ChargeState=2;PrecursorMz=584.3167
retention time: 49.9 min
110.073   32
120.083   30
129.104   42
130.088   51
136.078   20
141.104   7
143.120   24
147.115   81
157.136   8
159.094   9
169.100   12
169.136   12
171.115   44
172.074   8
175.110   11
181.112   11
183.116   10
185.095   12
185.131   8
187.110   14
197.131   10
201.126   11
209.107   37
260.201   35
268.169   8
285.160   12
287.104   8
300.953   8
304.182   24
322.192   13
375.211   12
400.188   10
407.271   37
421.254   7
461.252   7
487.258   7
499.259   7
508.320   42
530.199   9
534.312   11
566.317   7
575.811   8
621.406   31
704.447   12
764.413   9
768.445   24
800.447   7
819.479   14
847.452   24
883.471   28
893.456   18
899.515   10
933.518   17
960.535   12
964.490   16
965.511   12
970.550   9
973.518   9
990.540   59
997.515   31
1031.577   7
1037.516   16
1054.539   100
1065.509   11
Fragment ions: 120.083 -> immonium F, 129.104 -> y1-H2O+, 130.088 -> y1-NH3+, 143.120 -> a2+, 147.115 -> y1+, 171.115 -> b2+, 172.074 -> int. GN, 260.201 -> y2+, 285.160 -> b3+, 287.104 -> int. GND, 400.188 -> b4+, 407.271 -> y3+, 499.259 -> y8++, 508.320 -> y4+, 530.199 -> b5-NH3+, 621.406 -> y5+, 704.447 -> y6-CH4SO+, 768.445 -> y6+, 819.479 -> y7-CH4SO+, 883.471 -> y7+, 933.518 -> y8-CH4SO+, 990.540 -> y9-CH4SO+, 997.515 -> y8+, 1037.516 -> y9-NH3+, 1054.539 -> y9+
Suggested sequence: IGNDM(ox)LTFLK
Confidence in the match: 0.99
Modifications: oxidation on M5; Molecular formula: C52H86N12O16S; Mass error: +15.7 ppm; Backbone bonds with an ion: 9 of 9; Taxon: Brochothrix thermosphacta; Neutral mass: 1166.619 Da

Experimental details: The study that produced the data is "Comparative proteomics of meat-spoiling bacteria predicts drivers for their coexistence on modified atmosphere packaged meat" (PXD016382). The proteins were cleaved with trypsin. Acquisition details: instrument Q Exactive HF-X, fragmentation HCD.